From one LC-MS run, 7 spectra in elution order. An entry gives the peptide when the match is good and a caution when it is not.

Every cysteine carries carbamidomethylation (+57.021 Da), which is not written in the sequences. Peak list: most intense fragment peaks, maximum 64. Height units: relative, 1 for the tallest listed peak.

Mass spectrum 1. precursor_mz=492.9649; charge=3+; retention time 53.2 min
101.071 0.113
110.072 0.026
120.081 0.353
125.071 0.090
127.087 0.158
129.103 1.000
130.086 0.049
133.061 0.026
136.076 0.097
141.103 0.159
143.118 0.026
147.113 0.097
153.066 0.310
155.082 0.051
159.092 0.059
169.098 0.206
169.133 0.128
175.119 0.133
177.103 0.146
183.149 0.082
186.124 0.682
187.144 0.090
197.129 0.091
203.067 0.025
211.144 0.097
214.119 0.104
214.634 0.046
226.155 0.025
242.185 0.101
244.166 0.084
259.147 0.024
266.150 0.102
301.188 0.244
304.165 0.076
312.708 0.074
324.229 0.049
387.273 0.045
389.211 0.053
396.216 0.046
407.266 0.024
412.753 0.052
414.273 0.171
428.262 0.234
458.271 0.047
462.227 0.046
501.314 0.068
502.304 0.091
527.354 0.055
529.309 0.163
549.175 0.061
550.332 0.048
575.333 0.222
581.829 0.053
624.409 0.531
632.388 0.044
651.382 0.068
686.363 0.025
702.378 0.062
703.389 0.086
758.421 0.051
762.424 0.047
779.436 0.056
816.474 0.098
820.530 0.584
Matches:
* NVSN[Deamidated]LKPVPLIGPK (secure, 99%)
Molecular formula: C68H117N17O19
Cleavages seen: 8 of 13
Taxon: Homo sapiens
Observed mass: 1475.873 Da
Fragment ions:
- 129.10: y1-H2O
- 186.12: a2
- 820.53: y8
- 624.41: y6
- 301.19: y3
- 414.27: y4
- 214.12: b2
- 147.11: y1
- 244.17: y2
- 312.71: y6²⁺
- 527.35: y5
- 130.09: y1-NH3
- 324.23: int(PLI)
- 632.39: y12²⁺
- 226.16: y2-H2O
- 407.27: int(PVPL)

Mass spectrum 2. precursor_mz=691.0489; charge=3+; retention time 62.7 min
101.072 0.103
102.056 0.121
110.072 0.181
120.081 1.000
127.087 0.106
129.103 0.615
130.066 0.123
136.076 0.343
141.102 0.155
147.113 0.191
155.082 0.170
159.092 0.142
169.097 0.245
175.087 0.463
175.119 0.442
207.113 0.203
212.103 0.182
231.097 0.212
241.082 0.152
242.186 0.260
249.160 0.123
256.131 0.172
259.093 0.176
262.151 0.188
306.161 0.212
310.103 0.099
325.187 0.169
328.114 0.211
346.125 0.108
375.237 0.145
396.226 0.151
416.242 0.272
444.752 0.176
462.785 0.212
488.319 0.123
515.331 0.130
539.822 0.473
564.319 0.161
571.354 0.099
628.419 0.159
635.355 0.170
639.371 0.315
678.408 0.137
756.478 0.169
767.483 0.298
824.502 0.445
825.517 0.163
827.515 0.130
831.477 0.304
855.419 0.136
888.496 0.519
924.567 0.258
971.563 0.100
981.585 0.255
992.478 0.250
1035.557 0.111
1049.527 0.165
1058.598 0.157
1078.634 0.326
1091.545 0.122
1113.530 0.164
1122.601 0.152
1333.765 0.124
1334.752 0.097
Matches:
* SSPAPNLAPASPGPAQLQLVR (probable, 90%)
Molecular formula: C91H151N27O28
Cleavages seen: 9 of 20
Taxon: Homo sapiens
Observed mass: 2070.125 Da
Fragment ions:
- 539.82: y10²⁺
- 175.12: y1
- 1078.63: y10
- 924.57: y8
- 981.59: y9
- 462.79: y8²⁺
- 756.48: y6
- 628.42: y5
- 515.33: y4
- 827.52: y7
- 1333.77: y13
- 101.07: imm. Q

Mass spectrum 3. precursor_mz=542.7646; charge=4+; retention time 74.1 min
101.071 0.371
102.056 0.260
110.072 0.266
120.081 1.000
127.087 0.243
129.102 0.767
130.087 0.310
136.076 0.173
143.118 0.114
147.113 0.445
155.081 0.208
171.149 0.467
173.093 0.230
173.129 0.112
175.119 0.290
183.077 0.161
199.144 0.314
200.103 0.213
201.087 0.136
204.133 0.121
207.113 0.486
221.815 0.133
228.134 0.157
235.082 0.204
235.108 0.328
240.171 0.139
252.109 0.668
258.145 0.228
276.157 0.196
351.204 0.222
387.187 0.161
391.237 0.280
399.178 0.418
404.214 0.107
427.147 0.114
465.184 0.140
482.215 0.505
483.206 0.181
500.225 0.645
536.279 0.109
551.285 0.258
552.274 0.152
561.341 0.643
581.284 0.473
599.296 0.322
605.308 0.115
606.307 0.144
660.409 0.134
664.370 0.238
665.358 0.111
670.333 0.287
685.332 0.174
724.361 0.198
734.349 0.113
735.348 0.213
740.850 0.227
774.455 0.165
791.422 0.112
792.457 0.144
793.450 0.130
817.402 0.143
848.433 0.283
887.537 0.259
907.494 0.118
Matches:
* NHFTVAQ[Deamidated]AEDFDKLFQEK (uncertain, 50%)
* NHFTVAQAEDFDKLFQEK as its M+1 isotope (uncertain, 50%)
Taxon: Homo sapiens
Observed mass: 2167.029 Da
Fragment ions, taking the likeliest candidate:
- 120.08: imm. F
- 129.10: y1-H2O
- 252.11: b2
- 500.23: b4
- 482.22: b4-H2O
- 581.28: b5-H2O
- 147.11: y1
- 399.18: b3
- 101.07: imm. Q
- 599.30: b5
- 130.09: y1-NH3
- 670.33: b6
- 110.07: imm. H
- 102.06: imm. E
- 551.29: y4
- 664.37: y5
- 173.09: int(AQ[Deamidated]-CO)
- 258.15: y2-H2O
- 740.85: y12-H2O²⁺
- 235.08: b2-NH3
- 276.16: y2
- 483.21: b4-NH3
- 685.33: y11²⁺
- 774.46: y6-H2O
- 387.19: y3-NH3
- 792.46: y6
- 201.09: int(AQ[Deamidated])
- 907.49: y7
- 404.21: y3

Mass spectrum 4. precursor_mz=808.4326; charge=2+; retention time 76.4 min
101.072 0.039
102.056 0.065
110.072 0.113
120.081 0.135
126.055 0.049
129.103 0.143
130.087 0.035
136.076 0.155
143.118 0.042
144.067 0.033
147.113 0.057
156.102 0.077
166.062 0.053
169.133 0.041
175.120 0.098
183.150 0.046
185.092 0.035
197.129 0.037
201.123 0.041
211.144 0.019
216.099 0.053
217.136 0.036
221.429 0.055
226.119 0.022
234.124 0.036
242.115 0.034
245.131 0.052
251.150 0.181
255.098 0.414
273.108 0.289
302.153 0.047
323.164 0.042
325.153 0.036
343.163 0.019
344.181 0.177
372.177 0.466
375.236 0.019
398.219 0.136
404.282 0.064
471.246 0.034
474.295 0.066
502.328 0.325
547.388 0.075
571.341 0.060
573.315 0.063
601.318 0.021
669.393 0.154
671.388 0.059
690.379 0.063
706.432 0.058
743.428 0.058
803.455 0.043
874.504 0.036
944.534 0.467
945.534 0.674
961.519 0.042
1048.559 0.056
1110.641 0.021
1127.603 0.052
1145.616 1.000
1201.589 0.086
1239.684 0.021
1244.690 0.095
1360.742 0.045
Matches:
* [Acetyl]-TEVVPSSALSEVSLR (secure, 99%)
Molecular formula: C69H118N18O26
Cleavages seen: 12 of 14
Taxon: Homo sapiens
Observed mass: 1614.851 Da
Fragment ions:
- 1145.62: y11
- 372.18: b3
- 255.10: b2-H2O
- 273.11: b2
- 344.18: a3
- 175.12: y1
- 1244.69: y12
- 474.30: y4
- 102.06: imm. E
- 573.32: y11²⁺
- 690.38: y6
- 1048.56: y10
- 1127.60: y11-H2O
- 803.46: y7
- 961.52: y9
- 169.13: int(VP-CO)
- 201.12: int(LS)
- 197.13: int(VP)
- 874.50: y8
- 185.09: int(PS)
- 471.25: b4
- 144.07: b1
- 375.24: y3
- 343.16: int(PSSA)

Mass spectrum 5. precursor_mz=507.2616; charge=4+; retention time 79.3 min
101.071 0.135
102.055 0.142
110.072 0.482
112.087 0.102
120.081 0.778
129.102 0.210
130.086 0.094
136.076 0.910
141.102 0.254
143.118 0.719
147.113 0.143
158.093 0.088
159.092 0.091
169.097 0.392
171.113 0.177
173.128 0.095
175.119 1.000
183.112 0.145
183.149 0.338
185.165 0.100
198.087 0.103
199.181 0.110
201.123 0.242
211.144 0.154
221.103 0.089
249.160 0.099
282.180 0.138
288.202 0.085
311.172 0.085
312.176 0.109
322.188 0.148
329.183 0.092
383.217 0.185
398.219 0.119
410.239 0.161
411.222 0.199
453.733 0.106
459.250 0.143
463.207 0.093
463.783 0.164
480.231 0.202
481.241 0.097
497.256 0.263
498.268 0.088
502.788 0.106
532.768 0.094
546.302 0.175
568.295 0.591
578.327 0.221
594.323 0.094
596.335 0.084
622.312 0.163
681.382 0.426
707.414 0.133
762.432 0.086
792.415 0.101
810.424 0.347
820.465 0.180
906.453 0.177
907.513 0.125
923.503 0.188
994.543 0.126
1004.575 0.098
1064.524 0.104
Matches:
* YLQEFAPLGTGGGLYHFR (probable, 90%)
Molecular formula: C96H136N24O25
Cleavages seen: 8 of 17
Taxon: Homo sapiens
Observed mass: 2025.017 Da
Fragment ions:
- 175.12: y1
- 136.08: imm. Y
- 120.08: imm. F
- 110.07: imm. H
- 906.45: y8
- 622.31: y4
- 322.19: y2
- 459.25: y3
- 102.06: imm. E
- 282.18: int(APL)
- 101.07: imm. Q
- 453.73: y8²⁺
- 1064.52: y10
- 112.09: imm. R-NH3
- 792.42: y6
- 249.16: a2
- 532.77: y10²⁺
- 329.18: int(LGTG)
- 158.09: y1-NH3
- 498.27: y14³⁺

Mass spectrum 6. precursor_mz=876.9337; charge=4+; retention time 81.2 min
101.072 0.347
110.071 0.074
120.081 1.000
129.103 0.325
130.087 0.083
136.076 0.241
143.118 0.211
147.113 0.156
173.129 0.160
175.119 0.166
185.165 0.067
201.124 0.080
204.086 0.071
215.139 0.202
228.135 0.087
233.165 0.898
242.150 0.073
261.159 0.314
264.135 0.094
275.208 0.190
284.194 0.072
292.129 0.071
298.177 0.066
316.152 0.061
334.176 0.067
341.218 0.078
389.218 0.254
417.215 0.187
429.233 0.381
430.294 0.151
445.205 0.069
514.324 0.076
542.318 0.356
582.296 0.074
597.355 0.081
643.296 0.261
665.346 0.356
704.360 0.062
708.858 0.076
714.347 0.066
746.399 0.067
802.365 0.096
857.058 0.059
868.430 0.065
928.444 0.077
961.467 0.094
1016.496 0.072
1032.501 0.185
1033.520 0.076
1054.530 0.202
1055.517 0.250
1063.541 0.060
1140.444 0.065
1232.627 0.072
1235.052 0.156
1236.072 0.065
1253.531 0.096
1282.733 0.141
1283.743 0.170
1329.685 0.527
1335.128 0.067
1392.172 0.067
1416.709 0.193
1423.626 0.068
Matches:
* FIQYGILTVAEHDDQEDISPSLAEQQWDKK as its M+1 isotope (probable, 90%)
Molecular formula: C156H235N39O53
Cleavages seen: 12 of 29
Taxon: Homo sapiens
Observed mass: 3503.706 Da (M+1 peak)
Fragment ions:
- 120.08: imm. F
- 233.17: a2
- 1329.69: y11
- 665.35: y11²⁺
- 101.07: imm. Q
- 129.10: y1-H2O
- 261.16: b2
- 389.22: b3
- 136.08: imm. Y
- 215.14: int(LT)
- 1416.71: y12
- 275.21: y2
- 1032.50: y8
- 173.13: int(TV-CO)
- 147.11: y1
- 1235.05: y21²⁺
- 961.47: y7
- 264.14: int(QY-CO)
- 130.09: y1-NH3
- 201.12: int(TV)
- 708.86: y12²⁺
- 110.07: imm. H
- 242.15: int(IQ)
- 1232.63: y10
- 284.19: int(GIL)
- 292.13: int(QY)
- 1335.13: y23²⁺
- 334.18: int(YGI)
- 1392.17: b25-NH3²⁺
- 298.18: int(ISP)
- 704.36: y5
- 316.15: int(DIS)

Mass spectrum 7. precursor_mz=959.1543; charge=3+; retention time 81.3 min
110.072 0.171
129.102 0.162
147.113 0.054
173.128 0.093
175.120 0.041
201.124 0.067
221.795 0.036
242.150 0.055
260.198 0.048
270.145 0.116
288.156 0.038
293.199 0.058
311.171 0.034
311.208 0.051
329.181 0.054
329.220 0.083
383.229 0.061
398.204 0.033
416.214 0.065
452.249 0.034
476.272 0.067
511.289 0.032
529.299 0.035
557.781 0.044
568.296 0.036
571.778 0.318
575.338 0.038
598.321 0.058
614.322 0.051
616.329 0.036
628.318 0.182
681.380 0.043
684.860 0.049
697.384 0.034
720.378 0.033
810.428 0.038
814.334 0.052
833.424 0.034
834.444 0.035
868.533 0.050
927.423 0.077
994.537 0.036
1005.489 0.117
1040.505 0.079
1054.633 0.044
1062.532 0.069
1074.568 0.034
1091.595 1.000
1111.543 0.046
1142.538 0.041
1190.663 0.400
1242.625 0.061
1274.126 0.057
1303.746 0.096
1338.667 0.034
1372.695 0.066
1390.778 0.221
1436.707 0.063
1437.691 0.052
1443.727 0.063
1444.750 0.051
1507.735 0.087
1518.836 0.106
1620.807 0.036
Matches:
* KSIPDTYAEHLIAGGLM[Oxidation]TQEEVSEIK (probable, 90%)
Molecular formula: C125H203N31O44S
Cleavages seen: 12 of 25
Taxon: Homo sapiens
Observed mass: 2874.441 Da
Fragment ions:
- 571.78: b10²⁺
- 628.32: b11²⁺
- 110.07: imm. H
- 129.10: y1-H2O
- 1005.49: b9
- 1507.74: y14
- 329.22: b3
- 1062.53: y9
- 476.27: y4
- 1372.70: y13-CH4SO
- 1436.71: y13
- 1443.73: y14-CH4SO
- 1274.13: y23²⁺
- 242.15: int(IAG)
- 147.11: y1
- 311.21: b3-H2O
- 684.86: b12²⁺
- 260.20: y2
- 1142.54: b10
- 575.34: y5
- 1620.81: y15
- 833.42: y7
- 720.38: b13²⁺

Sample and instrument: Sample species: Homo sapiens. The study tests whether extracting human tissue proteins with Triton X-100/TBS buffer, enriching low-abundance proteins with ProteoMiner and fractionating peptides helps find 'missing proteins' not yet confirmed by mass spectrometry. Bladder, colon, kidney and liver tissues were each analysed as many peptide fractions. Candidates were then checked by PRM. The sample: material: liver tissue; method: LC-MS/MS, Q Exactive HF. The peptides result from digestion with trypsin. Peptides were fragmented with HCD.